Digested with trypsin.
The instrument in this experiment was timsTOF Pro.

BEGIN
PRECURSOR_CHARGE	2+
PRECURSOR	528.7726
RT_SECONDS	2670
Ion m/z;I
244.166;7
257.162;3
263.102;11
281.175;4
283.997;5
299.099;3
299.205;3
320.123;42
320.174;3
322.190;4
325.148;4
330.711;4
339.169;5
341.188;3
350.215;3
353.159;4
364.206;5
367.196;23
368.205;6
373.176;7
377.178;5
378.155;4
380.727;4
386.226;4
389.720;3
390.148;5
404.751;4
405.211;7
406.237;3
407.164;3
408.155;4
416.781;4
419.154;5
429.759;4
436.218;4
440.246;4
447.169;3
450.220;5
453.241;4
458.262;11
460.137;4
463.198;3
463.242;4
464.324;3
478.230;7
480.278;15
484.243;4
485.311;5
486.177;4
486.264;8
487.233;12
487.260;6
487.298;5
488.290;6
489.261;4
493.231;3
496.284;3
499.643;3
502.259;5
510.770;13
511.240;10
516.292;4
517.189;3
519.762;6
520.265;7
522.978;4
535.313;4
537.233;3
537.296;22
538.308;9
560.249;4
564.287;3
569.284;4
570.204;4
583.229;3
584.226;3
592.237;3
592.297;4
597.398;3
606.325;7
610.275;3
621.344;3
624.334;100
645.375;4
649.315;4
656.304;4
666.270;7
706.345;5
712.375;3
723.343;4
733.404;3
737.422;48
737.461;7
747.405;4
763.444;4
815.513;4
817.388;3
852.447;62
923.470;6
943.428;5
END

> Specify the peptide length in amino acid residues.
Length: 10 residues.

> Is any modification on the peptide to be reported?
No modification to report.

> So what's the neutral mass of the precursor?
Take the m/z, subtract 1.00728, multiply what remains by 2, and you get 1055.531 Da.

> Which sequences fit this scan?
GFDISGLYGK, probability 99%

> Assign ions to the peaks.
263.102 (int(FD)), 320.123 (b3), 367.196 (y3), 480.278 (y4), 519.762 (precursor-H2O++), 520.265 (precursor-NH3++), 537.296 (y5), 606.325 (y6-H2O), 624.334 (y6), 737.422 (y7), 852.447 (y8)

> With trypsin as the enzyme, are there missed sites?
It has none.